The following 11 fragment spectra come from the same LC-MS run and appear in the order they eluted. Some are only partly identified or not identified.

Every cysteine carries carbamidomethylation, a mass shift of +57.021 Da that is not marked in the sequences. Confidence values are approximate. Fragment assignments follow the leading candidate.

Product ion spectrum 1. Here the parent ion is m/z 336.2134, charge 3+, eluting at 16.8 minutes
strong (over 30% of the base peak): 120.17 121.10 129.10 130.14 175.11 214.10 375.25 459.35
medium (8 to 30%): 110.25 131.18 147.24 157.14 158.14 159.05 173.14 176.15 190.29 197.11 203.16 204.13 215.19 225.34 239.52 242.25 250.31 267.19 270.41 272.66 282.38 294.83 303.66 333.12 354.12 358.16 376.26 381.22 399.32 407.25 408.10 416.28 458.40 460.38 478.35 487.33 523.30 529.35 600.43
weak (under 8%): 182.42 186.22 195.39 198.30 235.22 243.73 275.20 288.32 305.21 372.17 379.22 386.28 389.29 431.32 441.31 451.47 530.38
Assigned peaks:
- 175.11: y1
- 288.32: y2
- 416.28: y3
- 529.35: y4
- 600.43: y5
- 407.25: b3
- 204.13: b3 2+
- 478.35: b4
- 157.14: y1-H2O
- 389.29: b3-H2O
- 129.10: a1
- 242.25: a2
- 379.22: a3
- 110.25: imm(H)
- 408.10: b3 iso1
Peptide call: RLHALQLR (prob. 0.90)
Calculated monoisotopic mass: 1005.6196 Da; Backbone bonds with an ion: 5 of 7

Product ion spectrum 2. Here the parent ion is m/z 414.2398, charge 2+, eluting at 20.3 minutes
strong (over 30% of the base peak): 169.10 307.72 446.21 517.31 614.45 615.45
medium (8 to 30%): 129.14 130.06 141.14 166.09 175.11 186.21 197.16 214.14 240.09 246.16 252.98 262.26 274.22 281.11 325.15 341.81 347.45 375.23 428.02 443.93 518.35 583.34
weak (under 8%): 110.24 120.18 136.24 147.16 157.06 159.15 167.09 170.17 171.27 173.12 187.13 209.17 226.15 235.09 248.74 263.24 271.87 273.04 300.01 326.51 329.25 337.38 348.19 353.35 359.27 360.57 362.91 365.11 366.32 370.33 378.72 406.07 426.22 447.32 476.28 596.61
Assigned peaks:
- 175.11: y1
- 262.26: y2
- 375.23: y3
- 446.21: y4
- 517.31: y5
- 614.45: y6
- 307.72: y6 2+
- 214.14: b2
- 157.06: y1-H2O
- 197.16: b2-NH3
- 186.21: a2
- 447.32: y4 iso1
- 518.35: y5 iso1
- 615.45: y6 iso1
Peptide call: VNPAAISR (prob. 0.99)
Calculated monoisotopic mass: 826.4661 Da; Backbone bonds with an ion: 6 of 7

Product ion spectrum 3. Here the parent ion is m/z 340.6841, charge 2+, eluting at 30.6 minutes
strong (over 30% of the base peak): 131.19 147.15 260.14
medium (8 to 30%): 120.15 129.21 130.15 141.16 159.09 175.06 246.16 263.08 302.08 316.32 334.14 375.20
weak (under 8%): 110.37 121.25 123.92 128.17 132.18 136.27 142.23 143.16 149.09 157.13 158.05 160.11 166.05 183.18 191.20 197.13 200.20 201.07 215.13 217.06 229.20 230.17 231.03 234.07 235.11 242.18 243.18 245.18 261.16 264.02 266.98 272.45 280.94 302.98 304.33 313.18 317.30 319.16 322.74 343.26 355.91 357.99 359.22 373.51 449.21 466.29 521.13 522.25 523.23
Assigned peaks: none made
Peptide call: unassigned

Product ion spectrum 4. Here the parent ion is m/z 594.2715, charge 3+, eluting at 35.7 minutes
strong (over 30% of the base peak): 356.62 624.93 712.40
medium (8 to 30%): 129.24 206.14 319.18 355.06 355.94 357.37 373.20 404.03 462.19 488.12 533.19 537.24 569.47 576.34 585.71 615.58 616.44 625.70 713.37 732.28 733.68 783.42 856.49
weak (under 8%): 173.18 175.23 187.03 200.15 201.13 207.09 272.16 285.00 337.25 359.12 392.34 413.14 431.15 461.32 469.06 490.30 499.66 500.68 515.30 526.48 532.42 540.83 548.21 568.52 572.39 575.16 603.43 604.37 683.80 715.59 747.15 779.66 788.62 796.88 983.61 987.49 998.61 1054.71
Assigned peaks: none made
Peptide call: unidentified

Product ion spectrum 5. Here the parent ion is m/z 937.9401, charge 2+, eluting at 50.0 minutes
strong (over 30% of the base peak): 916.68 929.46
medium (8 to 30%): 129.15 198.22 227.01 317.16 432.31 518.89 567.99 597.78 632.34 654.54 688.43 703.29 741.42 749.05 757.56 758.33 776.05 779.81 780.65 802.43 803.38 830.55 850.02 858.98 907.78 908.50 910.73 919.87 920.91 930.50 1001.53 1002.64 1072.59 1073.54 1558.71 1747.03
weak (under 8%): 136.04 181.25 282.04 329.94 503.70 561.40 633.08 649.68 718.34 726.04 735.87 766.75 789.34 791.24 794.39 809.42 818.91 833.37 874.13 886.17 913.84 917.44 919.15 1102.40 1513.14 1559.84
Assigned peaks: none made
Peptide call: unidentified

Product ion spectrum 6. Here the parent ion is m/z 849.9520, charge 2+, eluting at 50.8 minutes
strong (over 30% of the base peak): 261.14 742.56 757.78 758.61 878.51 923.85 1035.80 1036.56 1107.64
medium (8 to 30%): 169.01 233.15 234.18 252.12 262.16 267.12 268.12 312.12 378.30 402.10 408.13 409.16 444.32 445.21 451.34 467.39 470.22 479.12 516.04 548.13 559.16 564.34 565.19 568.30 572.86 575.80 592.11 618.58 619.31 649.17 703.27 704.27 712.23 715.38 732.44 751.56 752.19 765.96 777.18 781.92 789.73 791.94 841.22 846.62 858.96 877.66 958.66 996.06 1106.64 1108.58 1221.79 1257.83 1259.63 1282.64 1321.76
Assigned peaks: none made
Peptide call: unassigned

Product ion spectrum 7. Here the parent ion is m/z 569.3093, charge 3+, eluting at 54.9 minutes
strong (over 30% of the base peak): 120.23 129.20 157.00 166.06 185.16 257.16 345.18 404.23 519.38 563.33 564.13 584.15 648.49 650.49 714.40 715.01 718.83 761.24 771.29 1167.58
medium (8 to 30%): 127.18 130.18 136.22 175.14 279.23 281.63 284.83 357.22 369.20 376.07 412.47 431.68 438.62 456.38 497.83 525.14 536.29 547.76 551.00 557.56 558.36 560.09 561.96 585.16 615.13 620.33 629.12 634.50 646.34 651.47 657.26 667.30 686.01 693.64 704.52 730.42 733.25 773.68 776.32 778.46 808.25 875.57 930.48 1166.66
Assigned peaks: none made
Peptide call: unknown

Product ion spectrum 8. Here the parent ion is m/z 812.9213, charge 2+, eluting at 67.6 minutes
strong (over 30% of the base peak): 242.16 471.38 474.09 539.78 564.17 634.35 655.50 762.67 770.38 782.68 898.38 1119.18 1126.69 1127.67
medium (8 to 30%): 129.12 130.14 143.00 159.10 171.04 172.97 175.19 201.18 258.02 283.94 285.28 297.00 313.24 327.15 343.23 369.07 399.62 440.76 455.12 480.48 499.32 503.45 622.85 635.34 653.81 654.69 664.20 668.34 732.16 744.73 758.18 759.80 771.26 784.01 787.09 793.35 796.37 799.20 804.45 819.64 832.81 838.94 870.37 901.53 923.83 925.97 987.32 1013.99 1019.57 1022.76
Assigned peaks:
- 175.19: y1
- 901.53: y8
- 1126.69: y10
- 564.17: y10 2+
- 171.04: b2
- 242.16: b3
- 313.24: b4
- 499.32: b5
- 143.00: a2
- 285.28: a4
- 159.10: imm(W)
- 1127.67: y10 iso1
Peptide call: AVAAWPQAWGGQNLR (prob. 0.50)

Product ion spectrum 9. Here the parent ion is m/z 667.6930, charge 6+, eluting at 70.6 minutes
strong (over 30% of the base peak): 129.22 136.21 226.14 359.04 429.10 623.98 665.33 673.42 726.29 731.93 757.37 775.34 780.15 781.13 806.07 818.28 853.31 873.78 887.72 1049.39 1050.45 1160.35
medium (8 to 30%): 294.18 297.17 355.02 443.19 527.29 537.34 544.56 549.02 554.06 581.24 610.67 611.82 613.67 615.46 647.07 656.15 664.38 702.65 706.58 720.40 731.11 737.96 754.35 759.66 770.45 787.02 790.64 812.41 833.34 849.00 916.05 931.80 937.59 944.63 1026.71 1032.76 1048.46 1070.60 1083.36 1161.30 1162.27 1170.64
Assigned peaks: none made
Peptide call: not identified

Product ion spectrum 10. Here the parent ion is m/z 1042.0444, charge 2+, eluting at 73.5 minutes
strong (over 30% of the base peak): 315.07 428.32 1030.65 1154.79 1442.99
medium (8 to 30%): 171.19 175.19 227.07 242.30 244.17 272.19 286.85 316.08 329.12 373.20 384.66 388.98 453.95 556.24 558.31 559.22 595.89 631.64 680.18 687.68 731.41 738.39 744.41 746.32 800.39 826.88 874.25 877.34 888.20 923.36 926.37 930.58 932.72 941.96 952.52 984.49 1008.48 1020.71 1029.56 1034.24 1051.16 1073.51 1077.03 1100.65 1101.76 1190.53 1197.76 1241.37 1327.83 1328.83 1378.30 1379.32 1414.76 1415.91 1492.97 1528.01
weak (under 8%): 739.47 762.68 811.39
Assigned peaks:
- 175.19: y1
- 272.19: y2
- 329.12: y3
- 1073.51: y10
- 428.32: b4
- 811.39: b8
- 984.49: y9-H2O
- 556.24: b6 or y5
- 1528.01: y14 or b15
Peptide call: QALDGARVAQAVEAM(+15.99)RAGPR (prob. 0.55)

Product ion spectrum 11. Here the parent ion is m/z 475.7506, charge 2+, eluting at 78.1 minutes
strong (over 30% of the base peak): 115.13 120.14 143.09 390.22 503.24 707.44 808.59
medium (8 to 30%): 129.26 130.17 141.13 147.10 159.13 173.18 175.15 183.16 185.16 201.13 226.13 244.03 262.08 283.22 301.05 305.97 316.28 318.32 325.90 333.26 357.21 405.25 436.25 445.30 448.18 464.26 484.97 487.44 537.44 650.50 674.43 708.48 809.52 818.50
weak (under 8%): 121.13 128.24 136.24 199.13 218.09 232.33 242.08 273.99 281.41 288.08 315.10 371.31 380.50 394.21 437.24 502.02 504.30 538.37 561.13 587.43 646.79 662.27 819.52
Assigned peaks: none made
Peptide call: none found

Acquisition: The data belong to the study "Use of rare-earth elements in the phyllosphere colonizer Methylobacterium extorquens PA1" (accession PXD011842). Sample species: Methylorubrum extorquens PA1. Conditions of this sample: strain: PA1; material: bacterial cells. The protease here was trypsin. Data were collected with HCD fragmentation on Orbitrap Fusion. Fragment tolerance: 0.5 m/z.